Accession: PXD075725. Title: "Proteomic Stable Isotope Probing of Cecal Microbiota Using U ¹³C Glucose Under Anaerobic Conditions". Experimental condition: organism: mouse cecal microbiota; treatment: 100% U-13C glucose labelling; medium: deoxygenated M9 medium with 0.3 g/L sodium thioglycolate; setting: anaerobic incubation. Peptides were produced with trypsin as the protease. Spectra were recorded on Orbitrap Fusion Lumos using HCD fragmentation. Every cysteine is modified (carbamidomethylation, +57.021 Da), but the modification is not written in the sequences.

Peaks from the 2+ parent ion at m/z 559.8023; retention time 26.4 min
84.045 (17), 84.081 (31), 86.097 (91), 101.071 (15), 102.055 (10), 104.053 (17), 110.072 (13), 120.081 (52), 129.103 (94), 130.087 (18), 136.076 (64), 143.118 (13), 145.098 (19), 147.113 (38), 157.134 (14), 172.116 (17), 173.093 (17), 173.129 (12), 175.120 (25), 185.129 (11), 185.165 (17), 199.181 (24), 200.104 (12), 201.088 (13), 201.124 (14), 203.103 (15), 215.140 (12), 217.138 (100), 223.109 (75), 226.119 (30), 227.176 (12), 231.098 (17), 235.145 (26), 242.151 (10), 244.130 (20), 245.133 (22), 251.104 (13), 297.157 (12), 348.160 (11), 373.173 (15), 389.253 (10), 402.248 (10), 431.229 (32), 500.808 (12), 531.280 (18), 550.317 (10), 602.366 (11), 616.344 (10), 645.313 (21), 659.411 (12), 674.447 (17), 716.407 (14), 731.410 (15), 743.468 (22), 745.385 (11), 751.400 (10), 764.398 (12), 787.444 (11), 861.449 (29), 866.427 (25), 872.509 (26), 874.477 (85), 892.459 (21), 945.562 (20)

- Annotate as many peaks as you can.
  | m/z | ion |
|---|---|
| 86.097 | L/I immonium |
| 104.053 | M immonium |
| 175.120 | y1 |
| 217.138 | a2 |
| 245.133 | b2 |
| 389.253 | y3 |
| 602.366 | y5 |
| 716.407 | y6 |
| 787.444 | y7 |
| 874.477 | y8 |

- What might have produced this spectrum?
  MISANNVTLR
Match confidence: firm, 99%

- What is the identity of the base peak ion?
  The ion a2 gives the peak at m/z 217.138; it corresponds to the first 2 residues (MI), charge 1+, minus CO.